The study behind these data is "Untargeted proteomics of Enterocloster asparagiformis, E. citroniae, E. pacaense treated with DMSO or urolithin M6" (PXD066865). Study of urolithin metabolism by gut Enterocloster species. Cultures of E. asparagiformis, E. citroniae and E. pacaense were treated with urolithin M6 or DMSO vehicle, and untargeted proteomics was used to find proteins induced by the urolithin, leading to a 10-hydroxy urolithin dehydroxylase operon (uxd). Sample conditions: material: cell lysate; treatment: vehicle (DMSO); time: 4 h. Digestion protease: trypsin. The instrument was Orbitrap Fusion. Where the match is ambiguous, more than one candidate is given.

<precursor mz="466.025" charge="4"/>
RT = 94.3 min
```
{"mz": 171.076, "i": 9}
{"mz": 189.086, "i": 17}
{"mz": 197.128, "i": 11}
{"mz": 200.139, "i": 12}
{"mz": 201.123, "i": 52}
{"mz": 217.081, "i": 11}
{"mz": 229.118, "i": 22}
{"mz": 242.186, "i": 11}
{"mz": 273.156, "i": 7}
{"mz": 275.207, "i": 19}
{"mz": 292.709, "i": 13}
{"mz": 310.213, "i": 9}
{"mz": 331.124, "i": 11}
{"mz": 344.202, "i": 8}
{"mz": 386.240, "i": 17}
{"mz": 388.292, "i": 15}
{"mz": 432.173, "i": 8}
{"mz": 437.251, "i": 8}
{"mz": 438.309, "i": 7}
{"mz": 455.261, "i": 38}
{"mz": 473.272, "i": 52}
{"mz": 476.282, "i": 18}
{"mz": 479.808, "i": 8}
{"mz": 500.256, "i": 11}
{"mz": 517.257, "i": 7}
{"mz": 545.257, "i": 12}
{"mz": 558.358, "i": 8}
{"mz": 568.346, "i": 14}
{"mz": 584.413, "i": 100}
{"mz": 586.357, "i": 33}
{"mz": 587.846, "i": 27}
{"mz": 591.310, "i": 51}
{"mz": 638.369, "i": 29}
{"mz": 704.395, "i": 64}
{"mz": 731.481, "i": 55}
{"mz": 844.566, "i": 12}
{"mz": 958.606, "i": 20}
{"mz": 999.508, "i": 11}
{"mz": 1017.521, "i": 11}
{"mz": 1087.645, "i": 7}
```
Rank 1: KGSLSITSENIFPVIKK, very high
Mods: none | Calculated mass: 1860.0720 Da | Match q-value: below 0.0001 | Precursor neutral mass: 1860.071 Da
Fragment assignments: 171.076 -> int. TS-H2O; 189.086 -> int. TS; 197.128 -> int. PV; 201.123 -> int. SL; 217.081 -> int. SE; 242.186 -> int. IK; 273.156 -> b3; 275.207 -> y2; 292.709 -> y5++; 310.213 -> int. PVI; 331.124 -> int. SEN; 344.202 -> b7++; 386.240 -> b4; 388.292 -> y3; 432.173 -> int. TSEN; 438.309 -> int. PVIK; 455.261 -> b5-H2O; 473.272 -> b5; 479.808 -> y8++; 500.256 -> b10-H2O++; 558.358 -> a6; 568.346 -> b6-H2O; 584.413 -> y5; 586.357 -> b6; 587.846 -> y10++; 638.369 -> y11++; 731.481 -> y6; 844.566 -> y7; 958.606 -> y8; 999.508 -> b10-H2O; 1017.521 -> b10; 1087.645 -> y9